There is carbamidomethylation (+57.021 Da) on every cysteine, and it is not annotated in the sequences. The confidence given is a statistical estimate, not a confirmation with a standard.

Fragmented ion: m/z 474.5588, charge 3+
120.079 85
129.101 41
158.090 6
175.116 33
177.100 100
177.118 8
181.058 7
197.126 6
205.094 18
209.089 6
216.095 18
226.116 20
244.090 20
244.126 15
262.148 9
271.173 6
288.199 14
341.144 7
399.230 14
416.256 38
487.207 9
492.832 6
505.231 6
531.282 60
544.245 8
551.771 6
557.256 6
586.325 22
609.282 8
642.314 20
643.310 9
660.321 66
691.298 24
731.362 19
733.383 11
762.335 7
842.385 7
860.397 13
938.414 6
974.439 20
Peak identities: 175.116 is y1 +R; 288.199 is y2 +I; 416.256 is y3 +Q; 531.282 is y4 +D; 660.321 is y5 +E; 731.362 is y6 +A; 860.397 is y7 +E; 974.439 is y8 +N; 551.771 is y9 2+ +K; 609.282 is y10 2+ +D; 205.094 is b2 +GF; 691.298 is b6; 762.335 is b7 +A; 158.090 is y1-NH3; 271.173 is y2-NH3; 399.230 is y3-NH3; 642.314 is y5-H2O; 842.385 is y7-H2O; 216.095 is b4-NH3 2+; 544.245 is b5-H2O; 177.100 is a2; 244.090 is internal NE; 244.126 is internal DK; 487.207 is internal DKNE; 505.231 is internal FDKN; 120.079 is imm F
Assignment: GFDKNEAEDQIR
Assignment confidence: confident
Runners-up: n/a
Modified residues: none | Calculated mass: 1420.6583 Da | Intensity explained: 80% | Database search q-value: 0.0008 | Precursor neutral mass: 1420.655 Da

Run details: Sample conditions: organism: Nicotiana benthamiana. enzyme=trypsin. The fragmentation method was HCD, and the measurements were made on Orbitrap Exploris 480.